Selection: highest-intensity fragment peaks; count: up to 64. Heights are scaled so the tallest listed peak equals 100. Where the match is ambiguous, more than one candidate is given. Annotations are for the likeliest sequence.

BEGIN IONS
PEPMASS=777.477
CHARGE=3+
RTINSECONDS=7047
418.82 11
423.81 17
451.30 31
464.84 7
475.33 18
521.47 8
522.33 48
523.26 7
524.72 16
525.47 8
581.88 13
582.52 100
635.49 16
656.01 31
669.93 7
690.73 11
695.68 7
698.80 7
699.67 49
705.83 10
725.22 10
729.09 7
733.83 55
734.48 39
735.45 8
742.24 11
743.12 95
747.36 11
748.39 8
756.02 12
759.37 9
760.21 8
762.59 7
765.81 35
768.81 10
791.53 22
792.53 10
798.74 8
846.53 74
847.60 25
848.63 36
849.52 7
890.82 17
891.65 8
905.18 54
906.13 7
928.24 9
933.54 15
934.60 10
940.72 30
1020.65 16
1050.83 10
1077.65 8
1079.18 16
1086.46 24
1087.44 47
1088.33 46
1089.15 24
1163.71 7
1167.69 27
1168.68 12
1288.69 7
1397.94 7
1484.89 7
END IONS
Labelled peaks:
y1	451.30
y2	522.33
y3	635.49
y5	846.53
y5++	423.81
y6	933.54
y7	1020.65
y8	1167.69
b2++	418.82
b3++	475.33
b5	1163.71
b5++	582.52
b6++	656.01
b7	1397.94
b7++	699.67
b8	1484.89
b8++	743.12
b9++	791.53
b10++	848.63
b11++	905.18
b12++	940.72
y2 iso1	523.26
y5 iso1	847.60
y6 iso1	934.60
y8 iso1	1168.68
Likeliest peptide: (+304.21)-K(+304.21)VIVDFSSPNIAK(+304.21)
ID confidence: near certain, 99%
Other contenders: none found
Mods: a TMTpro tag on the N-terminus, a TMTpro tag on K1 and a TMTpro tag on K13
Elemental formula: C89[13C]21H183N19[15N]6O28
Explained intensity: 57%
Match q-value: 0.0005
Protein: Arginine--tRNA ligase, cytoplasmic (RARS1, P54136)
Protein positions: 193-205
Protein's organism: Homo sapiens
Neutral mass: 2329.409 Da
Order not fixed by the main ion series: K1-V2, V4-D5

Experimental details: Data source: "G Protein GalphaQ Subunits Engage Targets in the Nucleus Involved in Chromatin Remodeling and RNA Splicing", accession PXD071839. In terms of species, the sample is from Homo sapiens. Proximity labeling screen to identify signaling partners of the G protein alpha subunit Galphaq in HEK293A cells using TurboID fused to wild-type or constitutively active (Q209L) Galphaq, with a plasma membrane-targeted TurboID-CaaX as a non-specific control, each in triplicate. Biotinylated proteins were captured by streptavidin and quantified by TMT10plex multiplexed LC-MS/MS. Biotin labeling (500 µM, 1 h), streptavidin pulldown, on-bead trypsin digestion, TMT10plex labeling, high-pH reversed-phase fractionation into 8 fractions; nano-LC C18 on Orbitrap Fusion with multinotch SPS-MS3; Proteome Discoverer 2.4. Sample details: strain: HEK293A; material: cells; extract: streptavidin pulldown of biotinylated proteins; multiplexed conditions: Galphaq(Q209L)-TurboID, Galphaq(wild type)-TurboID, TurboID-CaaX control. Digestion was done with trypsin. MS instrument: Orbitrap Fusion | fragmentation: CID. The fragment scans are low resolution (about ±0.5 m/z).